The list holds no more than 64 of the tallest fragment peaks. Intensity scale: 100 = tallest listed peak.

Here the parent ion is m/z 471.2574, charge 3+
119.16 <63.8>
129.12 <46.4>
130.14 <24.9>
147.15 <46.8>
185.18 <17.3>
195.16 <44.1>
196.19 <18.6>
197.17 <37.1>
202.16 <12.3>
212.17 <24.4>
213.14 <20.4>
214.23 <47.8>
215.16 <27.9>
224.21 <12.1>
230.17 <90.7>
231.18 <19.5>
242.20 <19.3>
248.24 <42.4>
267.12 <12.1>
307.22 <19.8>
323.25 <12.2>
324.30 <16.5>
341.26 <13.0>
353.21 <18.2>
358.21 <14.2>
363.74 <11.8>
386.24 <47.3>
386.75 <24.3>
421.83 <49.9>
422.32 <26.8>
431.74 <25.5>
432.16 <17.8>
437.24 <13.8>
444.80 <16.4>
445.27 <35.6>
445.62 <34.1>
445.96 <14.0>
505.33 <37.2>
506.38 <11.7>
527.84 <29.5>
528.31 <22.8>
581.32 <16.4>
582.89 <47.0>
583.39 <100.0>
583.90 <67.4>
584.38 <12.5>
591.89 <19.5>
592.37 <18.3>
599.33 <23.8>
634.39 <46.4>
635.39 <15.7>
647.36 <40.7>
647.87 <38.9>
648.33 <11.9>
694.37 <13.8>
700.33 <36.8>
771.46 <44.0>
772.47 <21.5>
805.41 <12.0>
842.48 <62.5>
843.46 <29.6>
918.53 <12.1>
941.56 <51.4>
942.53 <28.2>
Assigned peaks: 129.12 (y1-H2O); 147.15 (y1); 202.16 (a2); 212.17 (b2-H2O); 230.17 (b2); 248.24 (y2); 358.21 (b3); 386.24 (y7(2+)); 421.83 (y8(2+)); 505.33 (y5); 506.38 (y5 13C); 527.84 (y10(2+)); 582.89 (b11(2+)); 591.89 (y11(2+)); 634.39 (y6); 635.39 (y6 13C); 771.46 (y7); 772.47 (y7 13C); 842.48 (y8); 843.46 (y8 13C); 941.56 (y9); 942.53 (y9 13C)
Ranked matches: {"TQQIVAHESGITK": "99%"}
Elemental formula: C60H102N18O21 | Calculated mass: 1410.7467 Da | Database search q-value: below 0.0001 | Species: Nitrosopumilus maritimus | Precursor neutral mass: 1410.750 Da | Order not shown by the fragments: T1-Q2, S9-I11

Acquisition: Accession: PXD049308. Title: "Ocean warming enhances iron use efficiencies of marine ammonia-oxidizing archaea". Sample organism: Nitrosopumilus maritimus SCM1. The sample: strain: SCM1; material: whole cells; medium: trace metal clean medium with 1 mM ammonia. The protease here was trypsin. MS used: Orbitrap Fusion. The fragment scans are low resolution (about ±0.5 m/z).